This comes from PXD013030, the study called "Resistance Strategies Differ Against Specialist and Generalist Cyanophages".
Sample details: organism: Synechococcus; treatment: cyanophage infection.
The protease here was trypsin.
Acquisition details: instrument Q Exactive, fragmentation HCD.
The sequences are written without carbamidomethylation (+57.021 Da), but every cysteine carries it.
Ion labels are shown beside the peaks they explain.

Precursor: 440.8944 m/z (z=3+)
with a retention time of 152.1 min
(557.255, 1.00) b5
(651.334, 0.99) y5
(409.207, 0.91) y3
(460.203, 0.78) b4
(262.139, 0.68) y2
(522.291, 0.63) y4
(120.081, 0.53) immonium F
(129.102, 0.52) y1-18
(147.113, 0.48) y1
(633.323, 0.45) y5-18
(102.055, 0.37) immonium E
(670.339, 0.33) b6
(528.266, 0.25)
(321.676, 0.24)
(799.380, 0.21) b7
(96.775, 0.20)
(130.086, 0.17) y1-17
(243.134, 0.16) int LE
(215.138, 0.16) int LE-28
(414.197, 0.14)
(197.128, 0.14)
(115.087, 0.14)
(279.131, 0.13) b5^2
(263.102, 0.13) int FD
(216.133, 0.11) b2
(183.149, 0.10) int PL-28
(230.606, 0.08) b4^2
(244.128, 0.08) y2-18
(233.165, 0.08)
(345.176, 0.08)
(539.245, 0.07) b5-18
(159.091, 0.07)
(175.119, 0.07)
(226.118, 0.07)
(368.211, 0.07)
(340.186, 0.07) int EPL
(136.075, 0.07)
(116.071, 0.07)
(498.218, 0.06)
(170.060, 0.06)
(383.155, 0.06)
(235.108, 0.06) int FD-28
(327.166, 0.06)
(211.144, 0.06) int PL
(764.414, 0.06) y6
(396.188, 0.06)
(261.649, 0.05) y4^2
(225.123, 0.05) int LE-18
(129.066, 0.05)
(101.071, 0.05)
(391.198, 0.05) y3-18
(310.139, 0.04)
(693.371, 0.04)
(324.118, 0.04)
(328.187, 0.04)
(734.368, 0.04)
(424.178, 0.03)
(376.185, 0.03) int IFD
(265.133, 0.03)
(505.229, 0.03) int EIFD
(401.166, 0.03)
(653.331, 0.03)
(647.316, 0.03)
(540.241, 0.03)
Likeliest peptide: SKDEPLEIFDK
P(correct): 95%
Modifications: none
Molecular formula: C59H93N13O21
Theoretical neutral mass: 1319.6609 Da
Matched intensity: 79%
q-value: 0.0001